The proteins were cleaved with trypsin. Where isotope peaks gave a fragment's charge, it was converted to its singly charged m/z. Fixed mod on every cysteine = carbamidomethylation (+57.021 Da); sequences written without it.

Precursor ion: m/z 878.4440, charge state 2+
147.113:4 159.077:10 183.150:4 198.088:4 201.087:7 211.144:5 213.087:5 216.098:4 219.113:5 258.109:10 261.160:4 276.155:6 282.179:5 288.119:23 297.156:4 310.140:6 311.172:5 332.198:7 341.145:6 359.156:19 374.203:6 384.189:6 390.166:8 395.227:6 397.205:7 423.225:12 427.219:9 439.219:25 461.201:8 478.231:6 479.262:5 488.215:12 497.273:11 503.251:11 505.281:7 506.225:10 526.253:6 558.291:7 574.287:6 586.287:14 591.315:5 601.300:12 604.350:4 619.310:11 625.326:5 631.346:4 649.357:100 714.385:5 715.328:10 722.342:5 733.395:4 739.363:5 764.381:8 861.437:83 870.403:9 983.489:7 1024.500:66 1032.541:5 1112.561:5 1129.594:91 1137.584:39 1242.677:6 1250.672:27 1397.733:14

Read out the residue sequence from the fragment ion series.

The 2+ precursor ion, m/z 878.4440, has neutral mass 1754.873 Da.

Reading from the C-terminal end, the y series starts at water plus a proton (19.018):
y1 147.113: +128.095 = K
y2 276.155: +129.042 = E
y3 439.219: +163.064 = Y
y5 649.357: +210.138 = a mass that would fit L/I + P
y6 764.381: +115.024 = D
y7 861.437: +97.056 = P
y8 1024.500: +163.063 = Y
y9 1137.584: +113.084 = L/I
y10 1250.672: +113.088 = L/I
y11 1397.733: +147.061 = F
What is left from the last y ion to MH+: 358.15 = an unassigned stretch

b series from the N-terminal end, starting value H+ (1.007):
b2 159.077: +158.070 = a mass that would fit A + S, or G + T
b3 288.119: +129.042 = E
b4 359.156: +71.037 = A
b5 506.225: +147.069 = F
b6 619.310: +113.085 = L/I

The steps fix {158.070}EAFLLYPD{210.138}YEK, where a mass stands for residues that they leave open. L is written for L/I.

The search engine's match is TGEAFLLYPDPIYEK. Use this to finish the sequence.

TG weighs 158.069, for the gap of 158.070.
PI weighs 210.137, for the gap of 210.138.
Total: 1754.877 Da calculated, 1754.873 Da from the precursor.

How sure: confident
Assigned peaks:
y1	147.113
y2	276.155
y3	439.219
y5	649.357
y6	764.381
y7	861.437
y8	1024.500
y9	1137.584
y10	1250.672
y11	1397.733
b2	159.077
b3	288.119
b4	359.156
b5	506.225
b6	619.310
y5-H2O	631.346
b4-H2O	341.145
b5-H2O	488.215
b6-H2O	601.300
b7-H2O	714.385
a5	478.231
a6	591.315
int. PI-CO	183.150
int. EA	201.087
int. PI	211.144
int. PD	213.087
int. AF	219.113
int. GEA	258.109
int. FL	261.160
int. PDP	310.140
int. AFL	332.198
int. PDPI	423.225
int. PIYE	503.251
int. PDPIY	586.287
int. PDPIYE	715.328